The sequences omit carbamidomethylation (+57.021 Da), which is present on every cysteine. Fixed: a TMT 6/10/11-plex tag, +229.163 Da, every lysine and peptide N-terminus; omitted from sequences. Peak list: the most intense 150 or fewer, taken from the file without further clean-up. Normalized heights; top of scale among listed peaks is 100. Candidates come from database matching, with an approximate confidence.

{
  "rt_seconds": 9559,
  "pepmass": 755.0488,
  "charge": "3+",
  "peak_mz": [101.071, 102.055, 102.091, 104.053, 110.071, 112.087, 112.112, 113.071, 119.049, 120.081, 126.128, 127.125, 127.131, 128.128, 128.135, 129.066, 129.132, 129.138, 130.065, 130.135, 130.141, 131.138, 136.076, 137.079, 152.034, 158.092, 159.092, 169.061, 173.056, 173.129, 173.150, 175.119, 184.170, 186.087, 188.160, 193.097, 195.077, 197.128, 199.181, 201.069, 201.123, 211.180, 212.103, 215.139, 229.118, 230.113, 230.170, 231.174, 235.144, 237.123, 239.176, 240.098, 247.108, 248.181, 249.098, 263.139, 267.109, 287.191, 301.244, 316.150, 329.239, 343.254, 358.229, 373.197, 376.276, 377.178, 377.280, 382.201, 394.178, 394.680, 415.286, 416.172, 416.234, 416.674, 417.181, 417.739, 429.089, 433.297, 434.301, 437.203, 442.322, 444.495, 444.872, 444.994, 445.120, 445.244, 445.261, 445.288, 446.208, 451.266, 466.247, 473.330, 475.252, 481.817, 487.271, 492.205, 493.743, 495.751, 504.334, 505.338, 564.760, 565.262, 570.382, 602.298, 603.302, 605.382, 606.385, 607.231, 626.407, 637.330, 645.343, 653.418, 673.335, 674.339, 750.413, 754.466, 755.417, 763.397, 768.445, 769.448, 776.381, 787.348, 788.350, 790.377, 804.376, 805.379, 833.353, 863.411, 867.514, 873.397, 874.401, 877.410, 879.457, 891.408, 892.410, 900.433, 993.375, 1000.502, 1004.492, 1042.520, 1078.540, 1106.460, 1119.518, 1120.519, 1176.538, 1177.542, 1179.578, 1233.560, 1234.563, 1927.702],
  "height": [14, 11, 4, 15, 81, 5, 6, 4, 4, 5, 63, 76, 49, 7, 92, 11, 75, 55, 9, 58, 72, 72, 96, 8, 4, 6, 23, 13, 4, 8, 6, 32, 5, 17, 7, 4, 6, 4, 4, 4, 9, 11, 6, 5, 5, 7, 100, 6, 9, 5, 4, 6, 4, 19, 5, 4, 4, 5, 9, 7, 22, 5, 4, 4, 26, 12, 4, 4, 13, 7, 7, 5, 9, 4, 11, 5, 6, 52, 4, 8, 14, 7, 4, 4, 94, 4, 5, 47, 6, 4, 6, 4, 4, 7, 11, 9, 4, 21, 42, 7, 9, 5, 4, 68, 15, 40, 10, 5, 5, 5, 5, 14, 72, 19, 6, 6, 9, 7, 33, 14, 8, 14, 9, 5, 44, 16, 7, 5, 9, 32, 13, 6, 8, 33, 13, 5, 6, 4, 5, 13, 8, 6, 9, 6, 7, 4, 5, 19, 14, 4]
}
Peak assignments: 230.170 -> tag ion, 136.076 -> imm(Y), 128.135 -> reporter ion, 127.125 -> reporter ion, 129.132 -> reporter ion, 131.138 -> reporter ion, 673.335 -> b5, 130.141 -> reporter ion, 602.298 -> b4, 126.128 -> reporter ion, 130.135 -> reporter ion, 129.138 -> reporter ion, 433.297 -> y2, 127.131 -> reporter ion, 804.376 -> b6, 504.334 -> y3, 605.382 -> y4, 891.408 -> b7, 768.445 -> y5, 873.397 -> b7-18, 376.276 -> y1, 1233.560 -> b11, 674.339 -> b5+i, 805.379 -> b6+i, 603.302 -> b4+i, 104.053 -> imm(M), 1234.563 -> b11+i, 769.448 -> y5+i, 874.401 -> b7-18+i, 892.410 -> b7+i, 102.055 -> imm(E), 487.271 -> b3, 606.385 -> y4+i, 416.234 -> b2, 1119.518 -> b9, 867.514 -> y6, 776.381 -> a6, 137.079 -> imm(Y)+i, 316.150 -> internal-SLD, 230.113 -> internal-TAG, 128.128 -> reporter ion, 1176.538 -> b10, 505.338 -> y3+i, 415.286 -> y2-18, 231.174 -> tag ion+i, 212.103 -> internal-TAG-18, 1120.519 -> b9+i, 863.411 -> a7, 1004.492 -> b8, 645.343 -> a5, 287.191 -> b1, 377.280 -> y1+i, 434.301 -> y2+i, 1177.542 -> b10+i
Candidate sequences:
* GEADAMSLDGGYVYTAGK 0.99
Mods: only the fixed ones; Bond coverage: 17 of 17; Protein: Lactotransferrin (LTF, P02788); Residues whose order the peaks leave open: none

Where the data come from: Origin (species): Homo sapiens. The study sought seminal plasma proteome signatures of infertile men grouped by semen parameters (normozoospermic, asthenozoospermic, oligozoospermic, azoospermic; 4 each). It used TMT 10-plex quantification in two multiplex pools, each with 8 patient samples plus a pooled internal control, and analysed stable-protein pairs. The single deposited run is one multiplexed pool mixing several patient groups. The protein sample was treated with trypsin for digestion. Measured on LTQ Orbitrap Velos (HCD).